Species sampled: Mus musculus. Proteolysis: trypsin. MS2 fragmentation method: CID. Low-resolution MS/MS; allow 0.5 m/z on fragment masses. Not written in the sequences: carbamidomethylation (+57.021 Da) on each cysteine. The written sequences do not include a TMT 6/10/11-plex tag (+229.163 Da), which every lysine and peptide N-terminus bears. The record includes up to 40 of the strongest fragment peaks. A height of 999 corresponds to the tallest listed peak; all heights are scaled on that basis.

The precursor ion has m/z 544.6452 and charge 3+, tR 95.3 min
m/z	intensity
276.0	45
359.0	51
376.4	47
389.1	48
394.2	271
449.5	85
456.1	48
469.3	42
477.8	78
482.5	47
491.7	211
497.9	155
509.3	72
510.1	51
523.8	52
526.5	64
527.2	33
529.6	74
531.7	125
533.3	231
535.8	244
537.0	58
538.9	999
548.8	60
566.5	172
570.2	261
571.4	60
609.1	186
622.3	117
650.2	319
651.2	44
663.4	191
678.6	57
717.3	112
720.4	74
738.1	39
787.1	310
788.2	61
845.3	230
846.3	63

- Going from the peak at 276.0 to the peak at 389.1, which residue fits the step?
  Difference 113.1, in line with leucine or isoleucine (L/I) (residue mass 113.1).

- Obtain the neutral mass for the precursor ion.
  The calculation (m/z − 1.00728) × 3 returns 1630.914 Da.

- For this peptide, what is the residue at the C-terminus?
  Arginine, R.

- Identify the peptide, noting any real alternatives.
  * LLNFQHNFITR, near certain

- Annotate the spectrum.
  {"276.0": "y(2)", "389.1": "y(3)", "650.2": "y(5)", "787.1": "y(6)", "394.2": "y(6)++", "531.7": "y(8)++", "456.1": "b(2)", "570.2": "b(3)", "717.3": "b(4)", "845.3": "b(5)", "491.7": "b(6)++", "548.8": "b(7)++", "622.3": "b(8)++", "538.9": "precursor-H2O+++", "571.4": "b(3) isotope", "651.2": "y(5) isotope", "788.2": "y(6) isotope", "846.3": "b(5) isotope"}

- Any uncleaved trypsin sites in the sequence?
  It has none.

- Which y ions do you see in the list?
  y2, y3, y5, y6 and y8.

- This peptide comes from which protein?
  Leucine-rich repeat-containing protein 49 (Lrrc49, Q91YK0), residues 116 to 126.

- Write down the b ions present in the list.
  b2, b3, b4, b5, b6, b7 and b8.